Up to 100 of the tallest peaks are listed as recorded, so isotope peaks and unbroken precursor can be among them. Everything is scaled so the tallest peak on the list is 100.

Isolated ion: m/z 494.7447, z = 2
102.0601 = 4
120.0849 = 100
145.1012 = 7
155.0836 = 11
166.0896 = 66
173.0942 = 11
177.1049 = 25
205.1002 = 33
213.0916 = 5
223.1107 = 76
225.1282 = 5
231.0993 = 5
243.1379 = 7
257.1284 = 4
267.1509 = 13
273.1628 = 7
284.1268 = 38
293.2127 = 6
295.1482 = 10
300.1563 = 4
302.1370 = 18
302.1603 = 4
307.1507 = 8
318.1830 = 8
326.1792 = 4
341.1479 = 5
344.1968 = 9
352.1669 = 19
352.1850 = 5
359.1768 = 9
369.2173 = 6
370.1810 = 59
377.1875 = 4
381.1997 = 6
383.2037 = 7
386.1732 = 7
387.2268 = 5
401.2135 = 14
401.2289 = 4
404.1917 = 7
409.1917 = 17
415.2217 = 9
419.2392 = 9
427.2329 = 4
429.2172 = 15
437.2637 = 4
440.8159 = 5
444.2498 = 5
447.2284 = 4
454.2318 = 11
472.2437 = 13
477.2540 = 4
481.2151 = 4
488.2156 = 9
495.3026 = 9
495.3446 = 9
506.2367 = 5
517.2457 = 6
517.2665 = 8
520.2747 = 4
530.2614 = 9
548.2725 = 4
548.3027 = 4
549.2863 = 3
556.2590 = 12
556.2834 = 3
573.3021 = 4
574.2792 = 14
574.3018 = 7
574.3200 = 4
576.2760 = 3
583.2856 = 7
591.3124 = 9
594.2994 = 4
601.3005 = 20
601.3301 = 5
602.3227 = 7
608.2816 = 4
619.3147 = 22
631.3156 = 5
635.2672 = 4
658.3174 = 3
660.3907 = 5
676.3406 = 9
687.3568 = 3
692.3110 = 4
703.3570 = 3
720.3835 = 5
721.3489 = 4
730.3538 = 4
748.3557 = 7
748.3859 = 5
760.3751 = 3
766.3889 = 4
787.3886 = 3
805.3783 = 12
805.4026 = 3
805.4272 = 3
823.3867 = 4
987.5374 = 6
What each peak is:
120.0849  imm. F
145.1012  a2
155.0836  b2-H2O
166.0896  y1
173.0942  b2
205.1002  y2-H2O
223.1107  y2
284.1268  b3-H2O
300.1563  internal ELG
302.1370  b3
318.1830  internal LGF
352.1669  y3-H2O
370.1810  y3
387.2268  a4
401.2135  internal TELG
409.1917  internal GFFG
415.2217  b4
444.2498  a5
447.2284  internal ELGF
454.2318  b5-H2O
472.2437  b5
517.2457  y4
574.2792  y5
591.3124  a6
601.3005  b6-H2O
619.3147  b6
687.3568  y6
748.3859  b7-H2O
766.3889  b7
805.4026  b8-H2O
Proposed peptide: ATELGFFGF
Estimated confidence: confident
Next best: nothing close
Modifications: none
Precursor mass error: +4.7 ppm
Bonds covered: 7 of 8
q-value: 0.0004
Stretches of unproven order: A1-T2

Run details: Species in the dataset: Arabidopsis thaliana and Zea mays. Proteolytic enzyme: trypsin. For these measurements the instrument was TripleTOF 5600.